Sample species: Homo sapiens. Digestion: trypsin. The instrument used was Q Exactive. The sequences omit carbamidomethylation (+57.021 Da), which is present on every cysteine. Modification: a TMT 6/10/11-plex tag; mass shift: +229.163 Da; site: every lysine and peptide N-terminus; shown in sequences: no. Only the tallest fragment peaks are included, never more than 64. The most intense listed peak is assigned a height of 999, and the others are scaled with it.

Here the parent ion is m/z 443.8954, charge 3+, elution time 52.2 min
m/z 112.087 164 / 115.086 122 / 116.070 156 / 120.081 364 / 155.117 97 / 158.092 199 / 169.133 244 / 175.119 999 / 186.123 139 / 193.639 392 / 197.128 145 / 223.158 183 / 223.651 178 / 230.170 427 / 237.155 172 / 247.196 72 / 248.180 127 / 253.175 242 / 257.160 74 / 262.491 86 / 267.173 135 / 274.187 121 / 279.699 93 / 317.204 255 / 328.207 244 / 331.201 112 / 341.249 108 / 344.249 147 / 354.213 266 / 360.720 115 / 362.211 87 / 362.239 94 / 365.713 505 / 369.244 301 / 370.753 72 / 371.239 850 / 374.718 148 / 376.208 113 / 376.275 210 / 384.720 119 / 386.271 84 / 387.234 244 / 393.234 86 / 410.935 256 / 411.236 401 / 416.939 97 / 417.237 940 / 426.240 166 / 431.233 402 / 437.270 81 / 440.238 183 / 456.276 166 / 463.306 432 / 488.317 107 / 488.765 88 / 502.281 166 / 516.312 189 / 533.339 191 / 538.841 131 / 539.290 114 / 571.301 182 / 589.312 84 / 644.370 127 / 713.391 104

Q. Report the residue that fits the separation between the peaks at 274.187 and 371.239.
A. Subtraction gives 97.052, which matches the residue mass of proline (P) (97.053).

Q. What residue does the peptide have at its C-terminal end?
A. The residue is arginine (R).

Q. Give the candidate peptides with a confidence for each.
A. RFQS[+79.9663]MPVR
Probability: 99%

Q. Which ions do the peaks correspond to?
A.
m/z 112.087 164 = imm(R-NH3) / 115.086 122 = unassigned / 116.070 156 = unassigned / 120.081 364 = imm(F) / 155.117 97 = unassigned / 158.092 199 = y1-NH3 / 169.133 244 = internal PV-CO / 175.119 999 = y1 / 186.123 139 = y3^2 / 193.639 392 = b1^2 / 197.128 145 = internal PV / 223.158 183 = unassigned / 223.651 178 = unassigned / 230.170 427 = intact tag / 237.155 172 = unassigned / 247.196 72 = unassigned / 248.180 127 = unassigned / 253.175 242 = unassigned / 257.160 74 = y2-NH3 / 262.491 86 = unassigned / 267.173 135 = b2^2 / 274.187 121 = y2 / 279.699 93 = unassigned / 317.204 255 = unassigned / 328.207 244 = unassigned / 331.201 112 = b3^2 / 341.249 108 = unassigned / 344.249 147 = unassigned / 354.213 266 = y3-NH3 / 360.720 115 = unassigned / 362.211 87 = unassigned / 362.239 94 = unassigned / 365.713 505 = b4-H3PO4^2 / 369.244 301 = unassigned / 370.753 72 = unassigned / 371.239 850 = y3 / 374.718 148 = unassigned / 376.208 113 = unassigned / 376.275 210 = unassigned / 384.720 119 = unassigned / 386.271 84 = b1 / 387.234 244 = unassigned / 393.234 86 = unassigned / 410.935 256 = unassigned / 411.236 401 = p-H3PO4^3 / 416.939 97 = unassigned / 417.237 940 = unassigned / 426.240 166 = unassigned / 431.233 402 = b5-H3PO4^2 / 437.270 81 = unassigned / 440.238 183 = unassigned / 456.276 166 = unassigned / 463.306 432 = unassigned / 488.317 107 = unassigned / 488.765 88 = unassigned / 502.281 166 = y4 / 516.312 189 = b2-NH3 / 533.339 191 = b2 / 538.841 131 = unassigned / 539.290 114 = unassigned / 571.301 182 = y5-H3PO4 / 589.312 84 = unassigned / 644.370 127 = b3-NH3 / 713.391 104 = unassigned

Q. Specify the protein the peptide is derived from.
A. M-phase inducer phosphatase 2 (CDC25B, P30305), residues 148 to 155.

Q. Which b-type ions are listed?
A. b1, b2 and b3.